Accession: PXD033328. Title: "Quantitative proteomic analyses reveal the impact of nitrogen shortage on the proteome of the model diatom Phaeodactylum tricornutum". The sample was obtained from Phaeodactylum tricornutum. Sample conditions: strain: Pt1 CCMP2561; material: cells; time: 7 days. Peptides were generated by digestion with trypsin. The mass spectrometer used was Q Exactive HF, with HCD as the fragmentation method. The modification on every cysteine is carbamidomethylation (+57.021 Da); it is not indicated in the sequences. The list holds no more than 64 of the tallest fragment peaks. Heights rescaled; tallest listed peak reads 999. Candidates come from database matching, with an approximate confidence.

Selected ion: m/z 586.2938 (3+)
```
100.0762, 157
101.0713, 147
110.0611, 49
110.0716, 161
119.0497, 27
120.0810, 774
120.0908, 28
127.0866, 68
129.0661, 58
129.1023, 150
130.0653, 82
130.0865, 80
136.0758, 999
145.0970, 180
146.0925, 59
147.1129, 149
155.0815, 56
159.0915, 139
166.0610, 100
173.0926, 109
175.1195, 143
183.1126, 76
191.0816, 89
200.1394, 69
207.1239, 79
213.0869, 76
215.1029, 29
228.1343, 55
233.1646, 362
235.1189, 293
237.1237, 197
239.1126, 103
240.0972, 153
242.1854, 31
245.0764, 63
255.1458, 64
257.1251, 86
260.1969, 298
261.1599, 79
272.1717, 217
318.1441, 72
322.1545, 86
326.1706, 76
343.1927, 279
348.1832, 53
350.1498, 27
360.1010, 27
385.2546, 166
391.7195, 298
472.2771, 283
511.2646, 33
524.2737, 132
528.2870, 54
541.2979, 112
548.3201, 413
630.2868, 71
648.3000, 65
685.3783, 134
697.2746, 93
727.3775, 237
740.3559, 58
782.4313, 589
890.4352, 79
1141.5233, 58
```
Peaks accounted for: y_1 = 175.1195, y_2 = 272.1717, y_3 = 385.2546, y_4 = 548.3201, y_5 = 685.3783, y_5^2+ = 343.1927, y_6 = 782.4313, y_6^2+ = 391.7195, y_9 = 1141.5233, b_2 = 261.1599, y_2-NH3 = 255.1458, a_2 = 233.1646, internal-QV-CO = 200.1394, internal-PH-CO = 207.1239, internal-DP = 213.0869, internal-VD = 215.1029, internal-QV = 228.1343, internal-PH = 235.1189, internal-DE = 245.0764, internal-QQ = 257.1251, internal-DED = 360.1010, internal-PHYI = 511.2646, imm(Q) = 101.0713, imm(H) = 110.0716, imm(F) = 120.0810, imm(Y) = 136.0758
Ranking: {"FLQQVDEDPHYIPR": 0.99}
Elemental formula: C80H117N21O24 | Mass error: +0.9 ppm | Share of listed intensity explained: 59% | Bonds covered: 8 of 13 | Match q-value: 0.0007 | From protein: 2-oxoglutarate dehydrogenase, mitochondrial (PTTT1_LOCUS17809, A0A8J9X2L8) | Species: Phaeodactylum tricornutum | Measured neutral mass: 1755.860 Da | Residues whose order the peaks leave open: F1-L2, Q3-V5, D6-D8